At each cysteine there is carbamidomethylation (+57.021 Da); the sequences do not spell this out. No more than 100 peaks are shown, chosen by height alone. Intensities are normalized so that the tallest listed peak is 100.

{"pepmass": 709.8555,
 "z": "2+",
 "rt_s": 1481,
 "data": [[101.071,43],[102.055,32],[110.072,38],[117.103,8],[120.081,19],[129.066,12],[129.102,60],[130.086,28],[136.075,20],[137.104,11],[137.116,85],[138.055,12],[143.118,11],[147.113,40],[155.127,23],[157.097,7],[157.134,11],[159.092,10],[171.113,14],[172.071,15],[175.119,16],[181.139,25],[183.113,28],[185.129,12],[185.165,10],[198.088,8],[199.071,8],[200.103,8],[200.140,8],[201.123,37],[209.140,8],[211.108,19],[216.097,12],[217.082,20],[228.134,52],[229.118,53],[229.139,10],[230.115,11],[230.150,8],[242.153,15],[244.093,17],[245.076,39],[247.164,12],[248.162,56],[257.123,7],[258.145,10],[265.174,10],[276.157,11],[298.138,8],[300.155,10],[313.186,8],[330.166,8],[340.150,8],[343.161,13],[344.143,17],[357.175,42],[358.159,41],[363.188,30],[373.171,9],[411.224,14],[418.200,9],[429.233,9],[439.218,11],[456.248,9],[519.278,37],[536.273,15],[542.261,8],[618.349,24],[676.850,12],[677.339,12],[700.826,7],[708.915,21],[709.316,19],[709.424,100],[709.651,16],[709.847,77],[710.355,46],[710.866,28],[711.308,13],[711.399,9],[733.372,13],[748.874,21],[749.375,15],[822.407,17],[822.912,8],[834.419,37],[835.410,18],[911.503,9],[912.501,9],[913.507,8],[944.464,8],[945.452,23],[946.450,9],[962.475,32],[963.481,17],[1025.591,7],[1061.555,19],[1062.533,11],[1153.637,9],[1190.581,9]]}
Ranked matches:
- IN[Deamidated]EVQTDVGVDTK, probability 0.55
- INEVQTDVGVDTK as its M+1 isotope, probability 0.40
A deamidated peptide is hard to tell from a heavier isotope of the unmodified one.
Protein match: Twinfilin-1 (TWF1, Q12792)
Residues: 159-171
Annotated peaks (first sequence): 101.071 -> immonium Q, 102.055 -> immonium E, 129.102 -> y1-H2O, 130.086 -> y1-NH3, 147.113 -> y1, 201.123 -> a2, 211.108 -> b2-H2O, 229.118 -> b2, 230.150 -> y2-H2O, 248.162 -> y2, 330.166 -> a3, 340.150 -> b3-H2O, 344.143 -> internal-N[Deamidated]EV, 357.175 -> internal-EVQ, 358.159 -> b3, 363.188 -> y3, 373.171 -> internal-TDVG, 439.218 -> b4-H2O, 519.278 -> y5, 618.349 -> y6, 733.372 -> y7, 834.419 -> y8, 944.464 -> y9-H2O, 945.452 -> y9-NH3, 946.450 -> y9-NH3 iso1, 962.475 -> y9, 963.481 -> y9 iso1, 1061.555 -> y10, 1190.581 -> y11

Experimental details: Species of origin: Homo sapiens. Recorded for this sample: material: cell lysate; treatment: SPROX oxidation in chemical denaturant. The digest was prepared with trypsin. The fragments were produced by HCD.